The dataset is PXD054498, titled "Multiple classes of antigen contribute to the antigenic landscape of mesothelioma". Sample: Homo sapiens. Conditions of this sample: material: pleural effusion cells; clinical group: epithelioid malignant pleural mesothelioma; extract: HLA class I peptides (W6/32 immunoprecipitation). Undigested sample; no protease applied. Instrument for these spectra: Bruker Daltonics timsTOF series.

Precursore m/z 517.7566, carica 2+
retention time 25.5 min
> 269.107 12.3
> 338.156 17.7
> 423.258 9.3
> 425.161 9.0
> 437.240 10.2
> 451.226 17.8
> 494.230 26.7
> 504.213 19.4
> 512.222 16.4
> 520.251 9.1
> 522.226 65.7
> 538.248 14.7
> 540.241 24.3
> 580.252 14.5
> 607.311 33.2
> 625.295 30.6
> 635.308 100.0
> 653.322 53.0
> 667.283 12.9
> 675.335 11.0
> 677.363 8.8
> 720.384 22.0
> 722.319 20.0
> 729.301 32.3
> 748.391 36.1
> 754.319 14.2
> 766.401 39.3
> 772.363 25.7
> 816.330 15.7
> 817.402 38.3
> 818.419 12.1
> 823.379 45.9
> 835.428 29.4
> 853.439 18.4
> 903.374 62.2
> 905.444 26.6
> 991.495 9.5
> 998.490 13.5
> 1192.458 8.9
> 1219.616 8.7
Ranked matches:
* ESVSHLISY (prob. 99%)
Formula: C46H71N11O16; Matched intensity: 43%; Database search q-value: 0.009; Protein match: SHC-transforming protein 1 (SHC1, P29353); Residues: 550-558; Order taken from the database: V3-H5
Ions assigned: 269.11 (y2), 818.42 (y7), 905.44 (y8), 540.24 (b5), 653.32 (b6), 766.40 (b7), 853.44 (b8), 522.23 (b5-H2O), 635.31 (b6-H2O), 748.39 (b7-H2O), 835.43 (b8-H2O), 437.24 (int. VSHL)